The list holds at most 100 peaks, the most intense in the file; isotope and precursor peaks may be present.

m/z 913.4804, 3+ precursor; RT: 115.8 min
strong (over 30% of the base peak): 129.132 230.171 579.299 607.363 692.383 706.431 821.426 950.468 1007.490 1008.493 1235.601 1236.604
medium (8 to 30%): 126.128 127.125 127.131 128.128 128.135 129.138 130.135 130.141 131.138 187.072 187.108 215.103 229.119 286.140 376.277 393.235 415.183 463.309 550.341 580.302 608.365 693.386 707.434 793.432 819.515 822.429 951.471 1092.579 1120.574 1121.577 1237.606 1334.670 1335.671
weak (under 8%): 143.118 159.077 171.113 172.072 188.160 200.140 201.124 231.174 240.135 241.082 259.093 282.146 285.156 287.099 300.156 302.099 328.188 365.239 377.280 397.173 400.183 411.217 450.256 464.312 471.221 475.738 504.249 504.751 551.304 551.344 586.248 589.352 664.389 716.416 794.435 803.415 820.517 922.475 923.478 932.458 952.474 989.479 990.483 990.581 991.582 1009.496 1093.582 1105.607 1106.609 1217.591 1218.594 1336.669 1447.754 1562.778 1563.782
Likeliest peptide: [+229.1629]-YGELEEGIDVLDADGNLVGSSK[+229.1629], 0.99
Chemical formula: C113[13C]8H194N26[15N]2O43
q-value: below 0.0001
Protein: Sideroflexin-5 (Sfxn5, Q925N0)
Protein positions: 223-244
Protein's organism: Mus musculus
Neutral mass: 2737.419 Da
Order taken from the database: G15-N16
Fragment assignments: 126.128 reporter ion, 127.125 reporter ion, 127.131 reporter ion, 128.128 reporter ion, 128.135 reporter ion, 129.132 reporter ion, 129.138 reporter ion, 130.135 reporter ion, 130.141 reporter ion, 131.138 reporter ion, 143.118 internal GI-CO, 159.077 internal GE-CO, 171.113 internal GI, 172.072 internal GN, 187.072 internal GE, 187.108 internal DV-CO, 201.124 internal ID-CO, 215.103 internal DV, 229.119 internal ID, 230.171 tag ion, 231.174 tag ion M+1, 241.082 internal EE-H2O, 259.093 internal EE, 282.146 internal GEL-H2O, 285.156 internal GNL, 286.140 internal GID, 287.099 internal DGN, 300.156 internal GEL, 302.099 internal DAD, 328.188 internal IDV, 365.239 a1, 376.277 y1, 377.280 y1 M+1, 393.235 b1, 400.183 internal DGNL, 415.183 internal EGID, 450.256 b2, 463.309 y2, 464.312 y2 M+1, 550.341 y3, 551.304 a3, 551.344 y3 M+1, 579.299 b3, 580.302 b3 M+1, 589.352 y4-H2O, 607.363 y4, 608.365 y4 M+1, 664.389 a4, 692.383 b4, 693.386 b4 M+1, 706.431 y5, 707.434 y5 M+1, 793.432 a5, 794.435 a5 M+1, 803.415 b5-H2O, 819.515 y6, 820.517 y6 M+1, 821.426 b5, 822.429 b5 M+1, 922.475 a6, 923.478 a6 M+1, 932.458 b6-H2O, 950.468 b6, 951.471 b6 M+1, 952.474 b6 M+2, 989.479 b7-H2O, 990.483 b7-H2O M+1, 990.581 y8, 991.582 y8 M+1, 1007.490 b7, 1008.493 b7 M+1, 1009.496 b7 M+2, 1092.579 a8, 1093.582 a8 M+1, 1105.607 y9, 1106.609 y9 M+1, 1120.574 b8, 1121.577 b8 M+1, 1217.591 b9-H2O, 1218.594 b9-H2O M+1, 1235.601 b9, 1236.604 b9 M+1, 1237.606 b9 M+2, 1334.670 b10, 1335.671 b10 M+1, 1336.669 b10 M+2, 1447.754 b11, 1562.778 b12, 1563.782 b12 M+1

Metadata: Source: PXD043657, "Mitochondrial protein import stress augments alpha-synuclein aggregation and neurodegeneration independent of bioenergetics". The sample comes from Mus musculus. Triton X-100 insoluble spinal cord fraction, EasyPep trypsin/Lys-C digestion, TMT labelling, pooled, high-pH reversed-phase fractionation into 8 fractions, 135 min nanoLC gradient, Orbitrap Fusion Lumos, MS2 at 50k resolution. Experimental condition: material: spinal cord, Triton X-100 insoluble fraction; extract: 0.5% Triton X-100 insoluble fraction. The peptides result from digestion with trypsin. The data come from Orbitrap Fusion Lumos.